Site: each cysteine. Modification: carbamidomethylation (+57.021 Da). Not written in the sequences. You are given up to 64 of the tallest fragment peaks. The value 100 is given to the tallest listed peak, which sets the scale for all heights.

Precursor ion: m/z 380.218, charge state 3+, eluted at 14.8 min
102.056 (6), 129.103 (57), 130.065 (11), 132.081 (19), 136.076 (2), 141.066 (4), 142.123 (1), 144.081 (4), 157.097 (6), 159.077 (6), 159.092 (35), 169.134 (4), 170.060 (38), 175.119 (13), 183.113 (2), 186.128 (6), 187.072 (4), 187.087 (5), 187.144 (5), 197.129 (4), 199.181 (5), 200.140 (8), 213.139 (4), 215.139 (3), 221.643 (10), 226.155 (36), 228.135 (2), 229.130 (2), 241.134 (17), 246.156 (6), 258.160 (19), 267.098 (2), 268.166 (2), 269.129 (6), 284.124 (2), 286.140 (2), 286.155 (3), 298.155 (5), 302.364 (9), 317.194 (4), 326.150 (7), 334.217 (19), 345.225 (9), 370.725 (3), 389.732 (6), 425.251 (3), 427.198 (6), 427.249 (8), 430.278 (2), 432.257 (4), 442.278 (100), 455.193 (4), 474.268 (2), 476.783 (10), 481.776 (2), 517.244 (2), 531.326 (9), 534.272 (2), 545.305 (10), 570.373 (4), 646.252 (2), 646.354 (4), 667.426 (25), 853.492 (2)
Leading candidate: WVGEPKPVAR
Probability: 99%
Modifications: none | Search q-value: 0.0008 | Measured neutral mass: 1137.632 Da
Fragment assignments:
102.056 6 imm. E
129.103 57 internal VG-CO
130.065 11 none
132.081 19 none
136.076 2 none
141.066 4 none
142.123 1 none
144.081 4 none
157.097 6 internal VG
159.077 6 internal GE-CO
159.092 35 imm. W
169.134 4 internal PV-CO
170.060 38 none
175.119 13 y(1)
183.113 2 none
186.128 6 none
187.072 4 internal GE
187.087 5 none
187.144 5 none
197.129 4 internal PV
199.181 5 none
200.140 8 none
213.139 4 none
215.139 3 none
221.643 10 y(4)^2
226.155 36 internal PK
228.135 2 none
229.130 2 y(2)-NH3
241.134 17 none
246.156 6 y(2)
258.160 19 a(2)
267.098 2 none
268.166 2 internal PVA
269.129 6 none
284.124 2 internal GEP
286.140 2 internal VGE
286.155 3 b(2)
298.155 5 none
302.364 9 none
317.194 4 none
326.150 7 none
334.217 19 y(6)^2
345.225 9 y(3)
370.725 3 none
389.732 6 y(7)-H2O^2
425.251 3 y(4)-NH3
427.198 6 none
427.249 8 y(8)^2
430.278 2 none
432.257 4 none
442.278 100 y(4)
455.193 4 none
474.268 2 none
476.783 10 y(9)^2
481.776 2 none
517.244 2 none
531.326 9 none
534.272 2 none
545.305 10 none
570.373 4 y(5)
646.252 2 none
646.354 4 none
667.426 25 y(6)
853.492 2 y(8)

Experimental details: The sample was prepared from Legionella pneumophila. Cleavage enzyme: trypsin. Fragment spectra were generated by HCD and measured on Q Exactive.